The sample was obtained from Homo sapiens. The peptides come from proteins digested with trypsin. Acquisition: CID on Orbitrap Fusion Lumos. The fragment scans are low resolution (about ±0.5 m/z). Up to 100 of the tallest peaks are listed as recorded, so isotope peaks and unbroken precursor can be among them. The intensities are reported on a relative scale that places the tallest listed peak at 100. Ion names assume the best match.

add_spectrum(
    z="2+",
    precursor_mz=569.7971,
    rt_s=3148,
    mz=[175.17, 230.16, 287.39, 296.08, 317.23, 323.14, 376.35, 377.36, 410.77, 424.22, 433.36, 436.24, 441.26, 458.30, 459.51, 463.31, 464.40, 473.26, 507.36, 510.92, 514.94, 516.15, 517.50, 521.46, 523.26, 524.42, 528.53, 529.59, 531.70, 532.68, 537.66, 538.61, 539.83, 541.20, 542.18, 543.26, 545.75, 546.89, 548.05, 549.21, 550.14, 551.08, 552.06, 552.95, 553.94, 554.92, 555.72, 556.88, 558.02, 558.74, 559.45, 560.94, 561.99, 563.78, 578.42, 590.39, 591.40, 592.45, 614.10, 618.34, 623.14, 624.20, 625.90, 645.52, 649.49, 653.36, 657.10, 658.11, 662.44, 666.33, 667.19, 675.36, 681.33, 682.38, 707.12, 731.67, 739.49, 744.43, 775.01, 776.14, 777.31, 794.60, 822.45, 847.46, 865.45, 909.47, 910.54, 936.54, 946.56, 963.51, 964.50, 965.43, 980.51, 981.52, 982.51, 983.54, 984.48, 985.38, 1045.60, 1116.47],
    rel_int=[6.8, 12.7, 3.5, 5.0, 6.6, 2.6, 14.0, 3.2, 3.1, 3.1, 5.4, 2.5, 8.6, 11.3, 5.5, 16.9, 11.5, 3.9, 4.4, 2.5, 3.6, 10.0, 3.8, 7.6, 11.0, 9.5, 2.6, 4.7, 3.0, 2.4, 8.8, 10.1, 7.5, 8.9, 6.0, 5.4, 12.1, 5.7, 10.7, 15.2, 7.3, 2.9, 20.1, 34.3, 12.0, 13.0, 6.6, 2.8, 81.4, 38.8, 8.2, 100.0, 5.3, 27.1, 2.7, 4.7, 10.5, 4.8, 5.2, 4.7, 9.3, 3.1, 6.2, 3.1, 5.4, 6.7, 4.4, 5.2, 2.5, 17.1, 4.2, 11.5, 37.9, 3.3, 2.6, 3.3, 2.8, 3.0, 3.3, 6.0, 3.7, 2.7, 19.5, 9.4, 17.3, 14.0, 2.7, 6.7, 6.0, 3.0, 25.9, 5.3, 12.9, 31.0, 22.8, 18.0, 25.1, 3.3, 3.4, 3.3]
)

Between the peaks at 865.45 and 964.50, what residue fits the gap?
The spacing of 99.05 matches valine (V), whose residue mass is 99.07.

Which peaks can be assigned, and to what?
y1 at 175.17; b1 at 317.23; a2 at 436.24; y4-NH3 at 441.26; y4 at 458.30; b3 at 521.46; parent-H2O²⁺ at 560.94; y5 at 618.34; a4 at 653.36; y6 at 675.36; b4 at 681.33; b4 13C at 682.38; y7 at 822.45; b6-H2O at 847.46; b6 at 865.45; a7 at 936.54; b7-H2O at 946.56; b7 at 964.50; b7 13C at 965.43

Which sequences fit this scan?
[+229.1629]-SFGC[+57.0215]PSVR
Probability correct: 99%
Other possibilities: none

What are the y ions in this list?
y1, y4, y5, y6 and y7.

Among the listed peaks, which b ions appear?
b1, b3, b4, b6 and b7.

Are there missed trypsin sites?
There are none.